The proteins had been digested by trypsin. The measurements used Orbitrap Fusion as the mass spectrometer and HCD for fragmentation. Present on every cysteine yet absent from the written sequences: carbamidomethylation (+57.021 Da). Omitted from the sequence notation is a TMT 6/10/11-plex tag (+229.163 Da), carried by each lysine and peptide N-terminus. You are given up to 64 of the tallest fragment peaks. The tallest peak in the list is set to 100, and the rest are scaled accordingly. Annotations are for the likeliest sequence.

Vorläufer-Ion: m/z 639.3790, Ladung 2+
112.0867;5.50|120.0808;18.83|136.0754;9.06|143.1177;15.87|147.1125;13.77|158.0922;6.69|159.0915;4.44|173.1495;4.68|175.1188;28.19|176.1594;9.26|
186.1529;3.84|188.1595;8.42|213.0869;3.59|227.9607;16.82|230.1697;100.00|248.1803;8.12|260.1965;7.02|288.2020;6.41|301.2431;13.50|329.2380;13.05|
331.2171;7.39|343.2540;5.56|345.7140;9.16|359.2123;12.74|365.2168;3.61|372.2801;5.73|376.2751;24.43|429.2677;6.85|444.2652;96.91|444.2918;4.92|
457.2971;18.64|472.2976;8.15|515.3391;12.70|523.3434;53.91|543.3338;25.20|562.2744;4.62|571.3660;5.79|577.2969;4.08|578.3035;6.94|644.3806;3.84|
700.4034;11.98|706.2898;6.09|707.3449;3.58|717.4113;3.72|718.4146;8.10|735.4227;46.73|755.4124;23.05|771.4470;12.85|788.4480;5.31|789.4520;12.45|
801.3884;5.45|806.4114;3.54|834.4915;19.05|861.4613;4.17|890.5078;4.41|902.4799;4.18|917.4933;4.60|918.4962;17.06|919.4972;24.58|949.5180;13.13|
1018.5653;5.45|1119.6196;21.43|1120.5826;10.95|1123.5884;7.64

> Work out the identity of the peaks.
376.28,y1 +K
523.34,y2 +F
735.42,y4 +PD
834.49,y5 +V
949.52,y6 +D
329.24,b1 +V
444.27,b2 +D
543.33,b3 +V
755.41,b5 +PD
902.48,b6 +F
717.41,y4-H2O
359.21,y4-H2O²⁺
301.24,a1
515.34,a3
213.09,internal-PD
120.08,F immonium
230.17,cleaved tag

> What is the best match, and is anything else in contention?
  VDVPDFK (very strong, 98%)

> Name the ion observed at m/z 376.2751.
Peak m/z 376.2751 -> y1: the last residue (K), charge 1+.